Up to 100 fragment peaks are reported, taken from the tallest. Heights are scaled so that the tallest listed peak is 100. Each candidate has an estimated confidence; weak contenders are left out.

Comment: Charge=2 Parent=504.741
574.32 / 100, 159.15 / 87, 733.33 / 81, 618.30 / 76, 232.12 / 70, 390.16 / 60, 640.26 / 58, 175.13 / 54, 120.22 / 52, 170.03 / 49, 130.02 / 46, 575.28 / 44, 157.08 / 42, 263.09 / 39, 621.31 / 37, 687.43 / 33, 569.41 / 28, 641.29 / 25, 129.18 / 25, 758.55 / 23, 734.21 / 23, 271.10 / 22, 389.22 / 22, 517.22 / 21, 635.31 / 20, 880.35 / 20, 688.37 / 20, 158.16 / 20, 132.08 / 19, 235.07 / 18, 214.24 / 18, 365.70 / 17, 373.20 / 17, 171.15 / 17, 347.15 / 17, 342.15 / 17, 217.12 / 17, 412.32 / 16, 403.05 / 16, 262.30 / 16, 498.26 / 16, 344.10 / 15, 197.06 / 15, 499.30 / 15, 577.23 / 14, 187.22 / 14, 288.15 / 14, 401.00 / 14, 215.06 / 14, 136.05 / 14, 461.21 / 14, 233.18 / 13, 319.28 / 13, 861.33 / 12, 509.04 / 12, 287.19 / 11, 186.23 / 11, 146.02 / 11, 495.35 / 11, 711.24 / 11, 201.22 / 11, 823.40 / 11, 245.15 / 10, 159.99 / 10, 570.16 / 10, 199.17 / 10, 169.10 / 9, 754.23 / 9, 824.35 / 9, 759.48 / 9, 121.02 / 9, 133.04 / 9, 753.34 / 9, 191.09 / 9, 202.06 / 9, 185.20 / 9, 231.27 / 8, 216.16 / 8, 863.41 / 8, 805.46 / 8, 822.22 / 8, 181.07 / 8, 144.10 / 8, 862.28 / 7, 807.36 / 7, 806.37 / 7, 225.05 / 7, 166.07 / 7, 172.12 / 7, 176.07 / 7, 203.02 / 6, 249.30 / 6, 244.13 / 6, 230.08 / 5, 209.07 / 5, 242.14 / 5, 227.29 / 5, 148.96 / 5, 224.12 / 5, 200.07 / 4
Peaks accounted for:
| m/z | ion |
|---|---|
| 120.22 | Imm-F |
| 129.18 | b2 |
| 157.08 | y1-18 |
| 175.13 | y1 |
| 245.15 | y2-17 |
| 373.20 | y3-17 or b4-18 |
| 390.16 | y3 |
| 618.30 | y5 |
| 733.33 | y6 |
| 734.21 | y6 isotope |
| 863.41 | y7-17 |
| 880.35 | y7 |
Match: GAFDLDQSR (almost certain)
Calculated mass: 1007.4672 Da | Intensity explained: 24% | From protein: Imidazolonepropionase (hutI, A0QRN6) | Residues: 203-211 | Taxon: Mycolicibacterium smegmatis

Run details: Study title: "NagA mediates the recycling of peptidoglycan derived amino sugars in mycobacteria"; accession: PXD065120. Sample from Mycolicibacterium smegmatis. Recorded for this sample: material: whole cells; medium: Middlebrook 7H9; time: mid-exponential phase (OD600 0.8); genotype: nagA deletion mutant. The protease here was trypsin. Recorded on Orbitrap Fusion. Fragment m/z values are accurate only to about 0.5.